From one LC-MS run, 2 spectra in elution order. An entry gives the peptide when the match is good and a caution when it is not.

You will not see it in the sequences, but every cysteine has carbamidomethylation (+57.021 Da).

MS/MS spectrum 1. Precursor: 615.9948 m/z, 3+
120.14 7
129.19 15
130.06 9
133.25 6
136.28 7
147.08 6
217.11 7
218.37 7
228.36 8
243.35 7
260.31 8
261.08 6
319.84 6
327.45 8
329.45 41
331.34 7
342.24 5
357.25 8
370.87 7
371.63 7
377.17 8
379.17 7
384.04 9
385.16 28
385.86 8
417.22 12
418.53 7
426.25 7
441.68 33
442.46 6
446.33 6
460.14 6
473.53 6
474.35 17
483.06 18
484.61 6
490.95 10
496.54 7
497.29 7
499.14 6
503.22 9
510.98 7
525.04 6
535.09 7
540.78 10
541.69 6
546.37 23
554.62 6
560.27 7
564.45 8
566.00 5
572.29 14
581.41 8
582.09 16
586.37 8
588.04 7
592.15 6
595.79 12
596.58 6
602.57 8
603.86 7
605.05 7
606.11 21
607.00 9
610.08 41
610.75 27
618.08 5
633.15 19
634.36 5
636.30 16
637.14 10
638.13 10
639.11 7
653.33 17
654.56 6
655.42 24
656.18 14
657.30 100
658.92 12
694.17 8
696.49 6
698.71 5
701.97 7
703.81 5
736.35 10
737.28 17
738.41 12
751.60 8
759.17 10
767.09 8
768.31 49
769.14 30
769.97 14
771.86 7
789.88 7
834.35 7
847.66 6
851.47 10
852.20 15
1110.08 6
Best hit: DLKPSN(deam)LLLNTTCDLK
How sure: 0.45
Next best: DLKPSNLLLN(deam)TTCDLK (prob. 0.25); DLKPSNLLIN(deam)TTCDLK (prob. 0.15); DLKPSNLLLNTTCDLK selected as M+1 (prob. 0.10)
Neutral mass: 1844.963 Da
Fragment assignments (first sequence): 147.08 y_1+; 260.31 y_2+; 357.25 b_3+ or y_3-H2O+; 385.16 b_7++; 441.68 b_8++; 483.06 y_8++; 535.09 y_4+; 546.37 b_10-H2O++; 595.79 y_10++; 606.11 b_11++; 610.08 p-H2O+++; 636.30 y_5+; 653.33 y_11++; 736.35 b_13++ or y_13-H2O++; 737.28 y_6+; 851.47 y_7+

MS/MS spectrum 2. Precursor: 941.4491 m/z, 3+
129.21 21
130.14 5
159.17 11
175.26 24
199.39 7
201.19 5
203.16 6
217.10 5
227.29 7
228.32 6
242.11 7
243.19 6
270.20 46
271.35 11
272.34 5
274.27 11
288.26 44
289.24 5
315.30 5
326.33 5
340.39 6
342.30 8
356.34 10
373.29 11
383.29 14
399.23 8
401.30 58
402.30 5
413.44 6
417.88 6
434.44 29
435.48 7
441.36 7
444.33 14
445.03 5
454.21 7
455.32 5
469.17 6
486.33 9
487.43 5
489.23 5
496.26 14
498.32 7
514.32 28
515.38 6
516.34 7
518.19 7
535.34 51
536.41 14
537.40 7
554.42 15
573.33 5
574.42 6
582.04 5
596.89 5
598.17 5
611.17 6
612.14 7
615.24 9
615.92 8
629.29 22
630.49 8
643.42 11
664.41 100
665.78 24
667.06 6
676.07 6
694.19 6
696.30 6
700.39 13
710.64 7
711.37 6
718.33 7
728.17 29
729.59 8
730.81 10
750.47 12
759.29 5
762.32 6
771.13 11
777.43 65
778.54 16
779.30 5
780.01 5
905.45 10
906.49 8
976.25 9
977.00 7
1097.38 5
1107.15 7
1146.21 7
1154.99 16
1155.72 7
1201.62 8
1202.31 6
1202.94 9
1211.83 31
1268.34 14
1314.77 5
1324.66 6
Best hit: SSILLDVKPWDDETDMAQ(deam)LETCVR
How sure: 0.50
Next best: SSILLDVKPWDDETDMAQLETCVR selected as M+1 (prob. 0.10)
The extra dalton could be deamidation or an isotope peak.
Neutral mass: 2821.325 Da
Fragment assignments (first sequence): 159.17 imm W; 175.26 y_1+ or b_2+; 270.20 b_3-H2O+; 274.27 y_2+; 288.26 b_3+; 373.29 a_4+; 383.29 b_4-H2O+; 401.30 b_4+; 402.30 b_4+ 13C; 434.44 y_3+; 435.48 y_3+ 13C; 486.33 a_5+; 496.26 b_5-H2O+; 514.32 b_5+; 515.38 b_5+ 13C; 535.34 y_4+; 536.41 y_4+ 13C; 629.29 b_6+; 664.41 y_5+; 700.39 a_7+; 777.43 y_6+; 778.54 y_6+ 13C; 1154.99 y_19++; 1211.83 y_20++; 1268.34 y_21++

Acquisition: This sample is of Mus musculus origin. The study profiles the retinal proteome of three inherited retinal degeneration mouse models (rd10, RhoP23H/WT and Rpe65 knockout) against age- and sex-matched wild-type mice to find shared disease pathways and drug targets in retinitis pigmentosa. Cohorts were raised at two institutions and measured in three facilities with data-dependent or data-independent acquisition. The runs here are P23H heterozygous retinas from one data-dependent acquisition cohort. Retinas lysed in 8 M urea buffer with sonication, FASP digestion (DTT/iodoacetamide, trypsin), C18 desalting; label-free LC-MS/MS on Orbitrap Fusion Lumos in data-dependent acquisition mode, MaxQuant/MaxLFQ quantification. The sample: material: retina; genotype: RhoP23H/WT heterozygous; health: retinitis pigmentosa model (autosomal dominant). The proteins had been digested by trypsin. Mass spectrometer: Orbitrap Fusion Lumos. Fragmentation method: HCD. Fragment masses are of low resolution, good to about 0.5 m/z.